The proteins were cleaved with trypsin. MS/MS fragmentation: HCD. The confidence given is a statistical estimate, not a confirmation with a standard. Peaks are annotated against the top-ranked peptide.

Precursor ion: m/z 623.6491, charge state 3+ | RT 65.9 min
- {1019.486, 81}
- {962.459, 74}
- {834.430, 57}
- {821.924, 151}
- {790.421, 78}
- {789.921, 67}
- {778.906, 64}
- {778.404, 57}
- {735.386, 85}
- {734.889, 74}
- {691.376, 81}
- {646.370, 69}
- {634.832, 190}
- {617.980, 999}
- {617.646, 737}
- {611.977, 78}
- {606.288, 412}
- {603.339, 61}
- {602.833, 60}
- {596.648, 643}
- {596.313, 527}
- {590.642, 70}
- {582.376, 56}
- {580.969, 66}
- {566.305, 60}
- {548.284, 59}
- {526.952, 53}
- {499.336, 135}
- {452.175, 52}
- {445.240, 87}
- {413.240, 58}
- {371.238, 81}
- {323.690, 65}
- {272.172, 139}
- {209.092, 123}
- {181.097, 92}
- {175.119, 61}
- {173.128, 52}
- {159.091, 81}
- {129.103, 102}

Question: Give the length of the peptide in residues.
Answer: Its length is 16 residues.

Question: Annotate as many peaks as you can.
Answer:
mz,ion
159.091,imm W
175.119,y1
209.092,b2-H2O
272.172,y2
323.690,y5++
371.238,y3
413.240,y7-CH4SO++
445.240,y7++
499.336,y4
548.284,y14+++
566.305,y9++
582.376,y5-CH4SO
602.833,y10-CH4SO++
603.339,y10-CH4SO++ isotope
617.646,prec-H2O+++
617.980,prec-NH3+++
634.832,y10++
646.370,y5
691.376,y11++
734.889,y12++
735.386,y12++ isotope
778.404,y13++
778.906,y13++ isotope
789.921,y14-CH4SO++
790.421,y14-CH4SO++ isotope
821.924,y14++
962.459,b9-H2O
1019.486,b10-H2O

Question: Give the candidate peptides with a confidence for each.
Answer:
#1 EPSSSLHLEGWM[Oxidation]KVPR, very high